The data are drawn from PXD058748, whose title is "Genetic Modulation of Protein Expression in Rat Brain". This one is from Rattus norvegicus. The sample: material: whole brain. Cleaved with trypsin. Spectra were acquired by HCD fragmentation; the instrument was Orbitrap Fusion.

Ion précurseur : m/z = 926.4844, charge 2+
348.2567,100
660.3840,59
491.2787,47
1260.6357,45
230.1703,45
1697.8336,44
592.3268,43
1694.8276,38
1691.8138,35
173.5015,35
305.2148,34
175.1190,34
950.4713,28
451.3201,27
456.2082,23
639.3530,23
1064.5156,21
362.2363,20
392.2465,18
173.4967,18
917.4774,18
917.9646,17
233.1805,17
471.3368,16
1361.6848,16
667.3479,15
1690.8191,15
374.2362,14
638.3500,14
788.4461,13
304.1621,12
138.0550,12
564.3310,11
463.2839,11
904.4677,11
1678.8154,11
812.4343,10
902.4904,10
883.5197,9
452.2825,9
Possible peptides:
#1 (tmtpro)-GETPVNSTMSIGQAR (very likely)
Mods: a TMTpro tag on the N-terminus; Elemental formula: C70[13C]7H131N21[15N]2O27S; Monoisotopic mass: 1850.9481 Da; Bond coverage: 6 of 14; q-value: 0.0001; Source protein: Guanine nucleotide-binding protein subunit gamma (Gng3, A6HZV1); Residues: 3-17; Order not fixed by the main ion series: P4-V5, S7-A14
Ions assigned:
348.2567,100 unknown
660.3840,59 unknown
491.2787,47 b2
1260.6357,45 y12
230.1703,45 unknown
1697.8336,44 unknown
592.3268,43 b3
1694.8276,38 unknown
1691.8138,35 unknown
173.5015,35 unknown
305.2148,34 intact tag
175.1190,34 y1
950.4713,28 y9
451.3201,27 unknown
456.2082,23 unknown
639.3530,23 unknown
1064.5156,21 y10
362.2363,20 b1
392.2465,18 unknown
173.4967,18 unknown
917.4774,18 p-H2O++
917.9646,17 p-NH3++
233.1805,17 unknown
471.3368,16 unknown
1361.6848,16 y13
667.3479,15 unknown
1690.8191,15 unknown
374.2362,14 unknown
638.3500,14 unknown
788.4461,13 b5
304.1621,12 unknown
138.0550,12 unknown
564.3310,11 a3
463.2839,11 a2
904.4677,11 unknown
1678.8154,11 unknown
812.4343,10 unknown
902.4904,10 b6
883.5197,9 unknown
452.2825,9 unknown